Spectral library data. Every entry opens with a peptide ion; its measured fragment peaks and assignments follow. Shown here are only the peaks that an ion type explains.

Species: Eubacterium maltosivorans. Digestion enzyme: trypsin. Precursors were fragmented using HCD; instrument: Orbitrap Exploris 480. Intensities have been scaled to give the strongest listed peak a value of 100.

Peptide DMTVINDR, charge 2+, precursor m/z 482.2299
[175.1170, 40] y1
[219.0794, 43] a2
[517.2734, 100] y4
[616.3510, 45] y5
[717.3784, 100] y6
Posterior probability: 98%

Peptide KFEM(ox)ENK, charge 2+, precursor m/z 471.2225
[102.0546, 6] E immonium
[129.1021, 100] y1-H2O
[130.0861, 10] y1-NH3
[147.1130, 20] y1
[261.1560, 19] y2
[276.1714, 11] b2
[405.2111, 9] b3
[439.2240, 28] precursor-CH4SO^2+
[462.7118, 30] precursor-NH3^2+
[537.2281, 8] y4
[602.2803, 14] y5-CH4SO
[648.2581, 8] y5-H2O
[666.2782, 16] y5
[749.3503, 31] y6-CH4SO
[796.3160, 8] y6-NH3
[813.3417, 52] y6
Posterior probability: 99%